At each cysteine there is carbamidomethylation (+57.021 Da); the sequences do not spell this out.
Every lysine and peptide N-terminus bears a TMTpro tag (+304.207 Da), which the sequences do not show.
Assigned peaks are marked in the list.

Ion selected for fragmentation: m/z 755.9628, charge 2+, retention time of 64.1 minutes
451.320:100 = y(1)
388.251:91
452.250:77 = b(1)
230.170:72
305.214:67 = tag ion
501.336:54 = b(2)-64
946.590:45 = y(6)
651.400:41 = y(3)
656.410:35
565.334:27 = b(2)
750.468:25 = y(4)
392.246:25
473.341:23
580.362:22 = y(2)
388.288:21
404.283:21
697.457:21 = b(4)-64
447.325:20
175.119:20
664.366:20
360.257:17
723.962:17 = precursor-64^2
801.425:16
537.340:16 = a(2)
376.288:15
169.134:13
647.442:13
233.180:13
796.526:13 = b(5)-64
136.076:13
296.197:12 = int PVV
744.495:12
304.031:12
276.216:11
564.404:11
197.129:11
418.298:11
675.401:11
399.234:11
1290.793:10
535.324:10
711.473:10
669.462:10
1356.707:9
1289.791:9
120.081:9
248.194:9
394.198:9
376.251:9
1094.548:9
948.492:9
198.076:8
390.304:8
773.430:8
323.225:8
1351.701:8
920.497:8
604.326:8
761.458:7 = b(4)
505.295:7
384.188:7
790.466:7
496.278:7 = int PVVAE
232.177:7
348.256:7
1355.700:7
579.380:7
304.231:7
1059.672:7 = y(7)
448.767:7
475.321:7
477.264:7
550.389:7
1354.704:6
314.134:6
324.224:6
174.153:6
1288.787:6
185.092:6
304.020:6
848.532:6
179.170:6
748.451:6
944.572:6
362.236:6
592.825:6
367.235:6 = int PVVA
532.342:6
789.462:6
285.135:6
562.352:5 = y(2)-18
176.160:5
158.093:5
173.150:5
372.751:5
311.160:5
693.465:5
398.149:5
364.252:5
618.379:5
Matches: {"M[Oxidation]IPVVAEK": 0.99}
Chemical formula: C56[13C]14H121N11[15N]4O18S | Share of listed intensity explained: 38% | Bond coverage: 6 of 7 | Species: Rattus norvegicus | Precursor neutral mass: 1509.911 Da | Order not shown by the fragments: P3-V4

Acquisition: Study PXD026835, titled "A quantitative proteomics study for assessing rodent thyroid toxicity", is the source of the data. The biological source of the sample is Rattus norvegicus. Sample conditions: strain: Wistar (RjHan:WI), male; material: liver; fraction: 1. Protease used: trypsin. For these measurements the instrument was Q Exactive HF and fragmentation was done by HCD.